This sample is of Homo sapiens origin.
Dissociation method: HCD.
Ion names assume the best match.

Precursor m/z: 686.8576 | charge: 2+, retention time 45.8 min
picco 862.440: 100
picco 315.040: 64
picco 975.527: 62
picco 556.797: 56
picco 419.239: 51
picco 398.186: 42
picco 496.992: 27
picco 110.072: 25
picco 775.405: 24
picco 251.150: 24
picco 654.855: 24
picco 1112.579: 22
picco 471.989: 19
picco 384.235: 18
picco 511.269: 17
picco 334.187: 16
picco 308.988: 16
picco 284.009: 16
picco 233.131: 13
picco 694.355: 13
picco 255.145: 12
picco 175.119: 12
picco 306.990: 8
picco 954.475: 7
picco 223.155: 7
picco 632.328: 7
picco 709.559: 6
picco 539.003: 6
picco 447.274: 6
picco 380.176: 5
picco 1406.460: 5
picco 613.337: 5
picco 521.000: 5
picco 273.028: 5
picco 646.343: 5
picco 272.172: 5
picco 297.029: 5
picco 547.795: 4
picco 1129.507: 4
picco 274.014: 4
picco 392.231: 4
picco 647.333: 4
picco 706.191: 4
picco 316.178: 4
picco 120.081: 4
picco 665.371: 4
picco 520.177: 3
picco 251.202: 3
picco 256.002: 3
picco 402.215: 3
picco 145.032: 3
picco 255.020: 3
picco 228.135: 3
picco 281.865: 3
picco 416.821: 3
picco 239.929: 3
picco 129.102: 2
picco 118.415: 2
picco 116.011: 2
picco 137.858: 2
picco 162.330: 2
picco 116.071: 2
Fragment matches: 175.119 y1 +R, 272.172 y2 +P, 419.239 y3 +F, 775.405 y7, 862.440 y8 +S, 975.527 y9 +L, 1112.579 y10 +H, 556.797 y10(2+), 613.337 y11(2+) +L, 398.186 b3 +M(+15.99)LH, 511.269 b4 +L, 954.475 b9, 255.145 y2-NH3, 402.215 y3-NH3, 547.795 y10-H2O(2+), 334.187 b3-CH4SO, 380.176 b3-H2O, 447.274 b4-CH4SO, 233.131 a2, 654.855 parent-CH4SO(2+), 223.155 LH-CO internal, 251.150 LH internal, 110.072 immonium H, 120.081 immonium F
Leading candidate: M(+15.99)LHLSGALDFPR
P(correct): 99%
PTMs: oxidation on M1 | Mass error: +2.7 ppm | Explained intensity: 65% | Species: Homo sapiens | Order not fixed by the main ion series: G6-D9